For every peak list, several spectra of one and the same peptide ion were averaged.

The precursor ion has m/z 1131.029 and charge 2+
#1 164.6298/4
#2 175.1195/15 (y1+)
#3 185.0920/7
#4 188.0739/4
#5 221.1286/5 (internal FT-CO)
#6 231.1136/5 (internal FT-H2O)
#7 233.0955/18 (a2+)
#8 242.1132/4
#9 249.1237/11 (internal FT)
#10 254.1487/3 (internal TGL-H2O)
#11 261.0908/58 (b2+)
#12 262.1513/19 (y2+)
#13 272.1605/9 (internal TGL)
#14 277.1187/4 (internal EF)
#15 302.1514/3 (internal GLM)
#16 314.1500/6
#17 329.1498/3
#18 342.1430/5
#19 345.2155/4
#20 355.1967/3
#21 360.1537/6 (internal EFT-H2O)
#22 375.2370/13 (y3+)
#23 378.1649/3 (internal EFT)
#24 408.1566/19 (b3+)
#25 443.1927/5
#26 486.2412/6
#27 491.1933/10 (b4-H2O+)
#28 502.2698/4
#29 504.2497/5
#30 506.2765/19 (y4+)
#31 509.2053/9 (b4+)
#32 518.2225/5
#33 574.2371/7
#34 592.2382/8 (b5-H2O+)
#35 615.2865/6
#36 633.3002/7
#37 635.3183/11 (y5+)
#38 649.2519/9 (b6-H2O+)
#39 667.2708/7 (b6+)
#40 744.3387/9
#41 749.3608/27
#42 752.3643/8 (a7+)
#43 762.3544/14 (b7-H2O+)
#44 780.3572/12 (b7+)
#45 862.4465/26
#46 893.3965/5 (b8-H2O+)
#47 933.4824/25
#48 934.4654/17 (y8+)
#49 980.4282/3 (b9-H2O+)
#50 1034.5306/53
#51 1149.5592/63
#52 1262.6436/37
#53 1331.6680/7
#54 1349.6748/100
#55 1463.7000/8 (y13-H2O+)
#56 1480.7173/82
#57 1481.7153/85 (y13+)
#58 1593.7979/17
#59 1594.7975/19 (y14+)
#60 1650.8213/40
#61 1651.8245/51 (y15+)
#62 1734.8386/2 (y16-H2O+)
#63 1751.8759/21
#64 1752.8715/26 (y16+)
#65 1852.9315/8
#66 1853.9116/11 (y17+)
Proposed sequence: MEFTTGLMSLDTALN[Deamidated]EMLSR
Certainty: secure
Modified residues: deamidation on N15
Chemical formula: C95H157N23O34S3
Monoisotopic mass: 2260.0425 Da
Bond coverage: 12 of 19
From protein: Molybdopterin molybdenumtransferase (moeA, P12281)
Protein positions: 1-20
Order not fixed by the main ion series: M1-E2, M8-T12, A13-N15

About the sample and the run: Organism(s): Escherichia coli. Acquired with HCD fragmentation.